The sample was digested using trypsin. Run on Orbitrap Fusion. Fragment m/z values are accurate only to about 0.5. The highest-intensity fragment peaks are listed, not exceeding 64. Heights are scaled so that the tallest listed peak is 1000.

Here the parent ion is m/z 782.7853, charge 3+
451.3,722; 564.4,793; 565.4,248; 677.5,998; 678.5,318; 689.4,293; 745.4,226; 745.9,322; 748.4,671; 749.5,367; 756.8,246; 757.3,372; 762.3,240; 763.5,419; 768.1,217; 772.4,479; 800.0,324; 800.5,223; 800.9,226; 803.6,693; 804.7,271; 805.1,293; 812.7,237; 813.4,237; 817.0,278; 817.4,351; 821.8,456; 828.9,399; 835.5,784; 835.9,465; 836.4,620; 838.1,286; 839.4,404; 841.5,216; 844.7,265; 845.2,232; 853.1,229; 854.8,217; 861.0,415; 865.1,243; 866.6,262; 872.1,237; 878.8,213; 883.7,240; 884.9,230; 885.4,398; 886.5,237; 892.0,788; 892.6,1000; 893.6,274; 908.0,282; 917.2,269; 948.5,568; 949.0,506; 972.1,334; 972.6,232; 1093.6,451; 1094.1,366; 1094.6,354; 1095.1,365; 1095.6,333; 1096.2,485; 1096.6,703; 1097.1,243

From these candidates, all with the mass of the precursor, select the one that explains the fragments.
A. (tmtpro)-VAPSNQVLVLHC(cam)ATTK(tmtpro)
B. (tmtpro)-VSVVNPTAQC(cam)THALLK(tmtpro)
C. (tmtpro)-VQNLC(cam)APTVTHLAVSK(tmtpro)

(tmtpro)-VSVVNPTAQC(cam)THALLK(tmtpro), option B. For the b and y ions, the match counts are 5 for A, 14 for B and 7 for C.

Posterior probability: 0.99
Peak labels:
451.3 → y1+
564.4 → y2+
565.4 → y2+ isotope
677.5 → y3+
678.5 → y3+ isotope
689.4 → b4+
748.4 → y4+
749.5 → y4+ isotope
772.4 → y11++
800.0 → b12++
803.6 → b5+
804.7 → b5+ isotope
835.5 → b13++
878.8 → y13++
885.4 → y5+
886.5 → y5+ isotope
892.0 → b14++
948.5 → b15++
972.1 → y15++